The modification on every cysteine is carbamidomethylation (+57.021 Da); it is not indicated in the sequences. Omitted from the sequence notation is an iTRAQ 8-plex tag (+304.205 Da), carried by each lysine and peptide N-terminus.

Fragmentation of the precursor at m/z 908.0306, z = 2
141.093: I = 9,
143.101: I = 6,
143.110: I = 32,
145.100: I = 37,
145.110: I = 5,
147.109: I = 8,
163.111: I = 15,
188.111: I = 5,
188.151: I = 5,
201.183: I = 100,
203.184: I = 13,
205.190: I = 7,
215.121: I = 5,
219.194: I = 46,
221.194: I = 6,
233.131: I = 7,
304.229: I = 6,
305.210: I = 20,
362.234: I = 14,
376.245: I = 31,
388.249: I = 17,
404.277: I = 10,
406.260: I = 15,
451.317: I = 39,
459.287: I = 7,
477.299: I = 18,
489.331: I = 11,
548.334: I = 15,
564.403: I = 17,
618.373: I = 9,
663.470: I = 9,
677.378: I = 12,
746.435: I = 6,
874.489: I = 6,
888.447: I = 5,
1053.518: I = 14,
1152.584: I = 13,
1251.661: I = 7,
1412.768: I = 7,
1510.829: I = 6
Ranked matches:
* TAAENDFVVLK - 0.99
Mods: only the fixed ones; Mass error: +3.7 ppm; Matched intensity: 27%; Bonds covered: 8 of 10; From protein: Keratin, type II cytoskeletal 4 (KRT4, P19013); Location: 235-245; Precursor neutral mass: 1814.047 Da; Order not shown by the fragments: N5-F7
Assigned peaks:
y1: 451.317
b2: 477.299
y2: 564.403
b1: 406.260
b3: 548.334
b7: 1053.518
b8: 1152.584
b4: 677.378
y3: 663.470
b2-H2O: 459.287
b9: 1251.661

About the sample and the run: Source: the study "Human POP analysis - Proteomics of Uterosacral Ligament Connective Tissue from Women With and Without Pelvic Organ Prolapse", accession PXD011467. The sample material stems from Homo sapiens. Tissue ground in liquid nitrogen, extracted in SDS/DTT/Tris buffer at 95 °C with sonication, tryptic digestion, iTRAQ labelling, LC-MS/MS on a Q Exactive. Conditions of this sample: material: uterosacral ligament connective tissue. Enzyme: trypsin. The data come from Q Exactive.